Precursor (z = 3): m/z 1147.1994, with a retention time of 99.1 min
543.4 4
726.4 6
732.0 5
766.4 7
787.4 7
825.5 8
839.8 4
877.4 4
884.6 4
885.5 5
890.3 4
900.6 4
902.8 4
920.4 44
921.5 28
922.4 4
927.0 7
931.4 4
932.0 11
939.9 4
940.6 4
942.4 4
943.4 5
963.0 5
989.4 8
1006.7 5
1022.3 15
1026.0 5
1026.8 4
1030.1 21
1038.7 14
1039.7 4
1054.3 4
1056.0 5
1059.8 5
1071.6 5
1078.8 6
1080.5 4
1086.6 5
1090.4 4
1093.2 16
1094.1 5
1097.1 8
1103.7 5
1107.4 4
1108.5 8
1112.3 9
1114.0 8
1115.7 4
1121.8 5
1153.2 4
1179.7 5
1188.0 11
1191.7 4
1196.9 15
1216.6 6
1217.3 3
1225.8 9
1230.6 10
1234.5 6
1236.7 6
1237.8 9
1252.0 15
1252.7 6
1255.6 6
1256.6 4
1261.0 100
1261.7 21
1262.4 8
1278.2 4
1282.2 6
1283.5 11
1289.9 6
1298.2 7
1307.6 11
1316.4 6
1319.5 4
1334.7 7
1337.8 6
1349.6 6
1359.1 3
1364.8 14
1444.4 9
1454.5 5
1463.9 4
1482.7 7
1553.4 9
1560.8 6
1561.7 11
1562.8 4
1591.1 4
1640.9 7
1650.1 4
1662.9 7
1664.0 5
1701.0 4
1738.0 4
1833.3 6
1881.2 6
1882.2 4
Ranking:
* VHLFDTATGEAISHGIETPVQTSGAPGTEAESDD (confidence 0.90)
Elemental formula: C145H223N39O58; Theoretical neutral mass: 3438.5699 Da; Precursor mass error: +1.9 ppm; Backbone bonds with an ion: 11 of 33; Neutral mass: 3438.576 Da; Order not shown by the fragments: V1-T8, A11-I12, S13-I16, E17-T18, P19-V20, Q21-T22, G24-A25, P26-G27, T28-D34
Assigned peaks: 1261.0 is b25²⁺, 920.4 is y9, 921.5 is y9 isotope, 1093.2 is y22²⁺, 1196.9 is b23²⁺, 1252.0 is b25-H2O²⁺ or b25-NH3²⁺, 1038.7 is b20²⁺, 1188.0 is b23-NH3²⁺ or b23-H2O²⁺, 825.5 is b16²⁺, 1337.8 is b27²⁺, 1255.6 is b12, 1071.6 is b10, 885.5 is b8, 1153.2 is b22²⁺, 940.6 is b18²⁺, 1278.2 is y26²⁺, 1256.6 is b12 isotope, 942.4 is b9

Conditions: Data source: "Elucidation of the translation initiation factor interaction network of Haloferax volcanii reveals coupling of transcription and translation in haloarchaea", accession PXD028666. Source organism: Haloferax volcanii. Nickel-chelating Sepharose affinity eluates dialyzed, trypsin digested, C18 desalted; nanoLC on 50 cm C18 column, Orbitrap Velos Pro, data-dependent CID or HCD MS/MS; Proteome Discoverer SEQUEST search. The sample: material: cytoplasmic extract, nickel affinity eluate; extract: His6-tag co-affinity isolation, tryptic digest. The peptides result from digestion with trypsin. MS instrument: LTQ Orbitrap Velos | fragmentation: CID. Fragment m/z values are accurate only to about 0.5.